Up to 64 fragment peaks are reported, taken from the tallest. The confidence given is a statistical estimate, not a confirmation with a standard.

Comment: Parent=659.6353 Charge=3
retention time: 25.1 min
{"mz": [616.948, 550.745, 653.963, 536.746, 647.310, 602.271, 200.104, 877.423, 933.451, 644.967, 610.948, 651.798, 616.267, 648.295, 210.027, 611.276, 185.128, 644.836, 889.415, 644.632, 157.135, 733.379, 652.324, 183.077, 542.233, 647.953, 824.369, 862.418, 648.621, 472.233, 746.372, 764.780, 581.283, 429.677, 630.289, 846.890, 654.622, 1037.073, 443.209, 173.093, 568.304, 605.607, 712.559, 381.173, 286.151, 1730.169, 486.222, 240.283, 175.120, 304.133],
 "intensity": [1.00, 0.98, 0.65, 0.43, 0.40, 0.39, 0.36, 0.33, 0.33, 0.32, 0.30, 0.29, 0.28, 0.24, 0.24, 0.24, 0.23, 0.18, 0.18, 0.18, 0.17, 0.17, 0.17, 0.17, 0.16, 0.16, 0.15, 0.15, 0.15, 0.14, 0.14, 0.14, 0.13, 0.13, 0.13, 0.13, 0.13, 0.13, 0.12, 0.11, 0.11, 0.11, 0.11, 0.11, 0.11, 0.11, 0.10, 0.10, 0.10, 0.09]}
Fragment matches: none
Match: no peptide assigned

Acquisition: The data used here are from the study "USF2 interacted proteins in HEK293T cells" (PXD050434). The sample was prepared from Homo sapiens. Sample details: strain: HEK293T; material: cells; genotype: overexpression of GFP-USF2; treatment: GFP-Trap pull-down (bait GFP-USF2); extract: GFP-Trap eluate. The digestion used trypsin. The spectra come from Orbitrap Exploris 240, and fragmentation was by HCD.